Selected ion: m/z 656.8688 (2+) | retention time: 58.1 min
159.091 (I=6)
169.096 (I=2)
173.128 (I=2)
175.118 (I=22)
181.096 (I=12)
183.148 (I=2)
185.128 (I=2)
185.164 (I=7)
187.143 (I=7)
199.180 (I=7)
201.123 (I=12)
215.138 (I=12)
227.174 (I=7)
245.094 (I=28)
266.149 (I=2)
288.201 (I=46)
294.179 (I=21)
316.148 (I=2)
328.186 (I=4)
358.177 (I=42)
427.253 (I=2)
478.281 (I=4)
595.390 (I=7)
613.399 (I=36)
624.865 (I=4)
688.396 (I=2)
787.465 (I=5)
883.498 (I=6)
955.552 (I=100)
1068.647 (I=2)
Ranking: {"M(+15.99)PLPAVITADLR": "almost certain"}
Modifications: oxidation on M1 | Elemental formula: C58H101N15O17S | Error: +0.8 ppm | Intensity explained: 74% | Backbone bonds with an ion: 6 of 11 | Order taken from the database: M1-P2, P4-A5, I7-D10
Fragment ions: 169.096 int PA; 175.118 y1; 181.096 b2-64; 187.143 int IT-28; 215.138 int IT; 245.094 b2; 288.201 y2; 294.179 b3-64; 358.177 b3; 478.281 y9^2; 624.865 precursor-64^2; 688.396 y6; 787.465 y7; 955.552 y9

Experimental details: Protease: trypsin. The mass spectrometer was Q Exactive HF.